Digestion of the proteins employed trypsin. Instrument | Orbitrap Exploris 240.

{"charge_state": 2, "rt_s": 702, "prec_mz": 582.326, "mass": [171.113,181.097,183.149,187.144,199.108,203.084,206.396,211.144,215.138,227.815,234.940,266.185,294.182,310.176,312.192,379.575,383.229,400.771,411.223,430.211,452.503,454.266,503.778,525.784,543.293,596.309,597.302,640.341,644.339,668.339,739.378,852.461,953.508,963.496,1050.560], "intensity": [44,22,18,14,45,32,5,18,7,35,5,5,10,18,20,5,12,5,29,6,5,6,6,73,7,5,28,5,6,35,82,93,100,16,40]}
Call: IPTLAAWTYK - 0.99
Modified residues: none | Cleavages seen: 8 of 9 | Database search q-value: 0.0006 | Measured neutral mass: 1162.637 Da
Ion assignments: internal-PT-CO at 171.113, internal-PT-H2O at 181.097, a2 at 183.149, internal-TL-CO at 187.144, internal-PT at 199.108, b2 at 211.144, internal-TL at 215.138, b3-H2O at 294.182, y2 at 310.176, b3 at 312.192, internal-PTLA at 383.229, y3 at 411.223, internal-AAWT at 430.211, internal-PTLAA at 454.266, y9²⁺ at 525.784, y4 at 597.302, internal-PTLAAW at 640.341, y5 at 668.339, y6 at 739.378, y7 at 852.461, y8 at 953.508, y9 at 1050.560